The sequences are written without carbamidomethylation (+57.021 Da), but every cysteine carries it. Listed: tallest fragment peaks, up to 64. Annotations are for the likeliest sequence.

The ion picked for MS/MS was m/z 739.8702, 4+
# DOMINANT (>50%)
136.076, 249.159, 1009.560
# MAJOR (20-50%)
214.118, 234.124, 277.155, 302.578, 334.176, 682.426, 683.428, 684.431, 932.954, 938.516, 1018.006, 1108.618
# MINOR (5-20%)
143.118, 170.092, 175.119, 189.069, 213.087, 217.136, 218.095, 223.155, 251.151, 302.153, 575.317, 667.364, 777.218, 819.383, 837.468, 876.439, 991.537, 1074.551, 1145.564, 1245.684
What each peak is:
175.119  y1 +R
667.364  y6
837.468  y8 +GL
938.516  y9 +T
1009.560  y10 +A
1108.618  y11 +V
1245.684  y12 +H
932.954  y17²⁺
1018.006  y19²⁺ +GI
1074.551  y20²⁺ +I
277.155  b2 +YL
334.176  b3 +G
1145.564  b21²⁺
991.537  y10-H2O
249.159  a2
189.069  int. GM
214.118  int. VN
223.155  int. HL-CO
251.151  int. HL
302.153  int. LGM
136.076  imm Y
Rank 1: YLGMVNMIGINFEDNHVATGLGNHLAR - high, 90%
Modified residues: none
Mass error: +1.1 ppm
Intensity explained: 71%
Cleavages seen: 12 of 26
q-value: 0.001
Species: Cajanus cajan
Neutral mass: 2955.452 Da
Order not fixed by the main ion series: Y1-L2, M4-M7, G9-I10, N11-N15, G20-L21, G22-A26

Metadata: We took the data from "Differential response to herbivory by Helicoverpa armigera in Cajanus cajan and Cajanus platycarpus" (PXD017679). Source organism: Cajanus cajan. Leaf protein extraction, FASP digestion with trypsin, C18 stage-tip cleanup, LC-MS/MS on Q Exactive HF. Conditions of this sample: material: leaf. Proteins were subjected to digestion with trypsin. Analysis was carried out on Q Exactive HF.